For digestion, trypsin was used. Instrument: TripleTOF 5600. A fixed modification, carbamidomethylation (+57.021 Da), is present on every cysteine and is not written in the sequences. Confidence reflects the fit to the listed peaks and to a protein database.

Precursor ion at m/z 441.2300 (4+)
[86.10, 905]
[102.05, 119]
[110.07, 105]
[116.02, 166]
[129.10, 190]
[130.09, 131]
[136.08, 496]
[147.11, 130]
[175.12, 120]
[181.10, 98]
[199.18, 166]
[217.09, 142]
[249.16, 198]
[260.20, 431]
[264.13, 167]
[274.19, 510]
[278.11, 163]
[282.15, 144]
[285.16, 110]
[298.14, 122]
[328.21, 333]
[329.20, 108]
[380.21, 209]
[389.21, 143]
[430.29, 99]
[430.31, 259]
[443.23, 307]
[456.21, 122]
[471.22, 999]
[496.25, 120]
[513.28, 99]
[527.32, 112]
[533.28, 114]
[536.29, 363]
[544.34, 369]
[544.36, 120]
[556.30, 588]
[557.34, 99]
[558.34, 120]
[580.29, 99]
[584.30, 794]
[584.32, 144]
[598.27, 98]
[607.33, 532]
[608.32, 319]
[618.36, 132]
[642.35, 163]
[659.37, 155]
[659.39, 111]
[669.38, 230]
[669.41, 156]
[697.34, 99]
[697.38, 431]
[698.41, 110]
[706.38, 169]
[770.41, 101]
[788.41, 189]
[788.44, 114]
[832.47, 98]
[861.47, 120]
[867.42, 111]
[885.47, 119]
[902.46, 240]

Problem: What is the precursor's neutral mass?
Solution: Taking the proton mass 1.00728 off the m/z and then multiplying by 4 gives 1760.891 Da.

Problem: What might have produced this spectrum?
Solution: RGPCIIYNEDNGIIK (prob. 0.99)

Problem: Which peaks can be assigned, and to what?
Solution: 86.10 is immonium L/I, 130.09 is y1-NH3, 136.08 is immonium Y, 260.20 is y2, 278.11 is int. YN, 285.16 is int. NGI, 430.31 is y4, 443.23 is y8-NH3^2+, 471.22 is b4, 527.32 is y5-NH3, 544.34 is y5, 556.30 is a5, 584.30 is b5, 642.35 is y6-NH3, 659.37 is y6, 669.38 is a6, 697.38 is b6, 770.41 is y7-H2O, 788.41 is y7, 902.46 is y8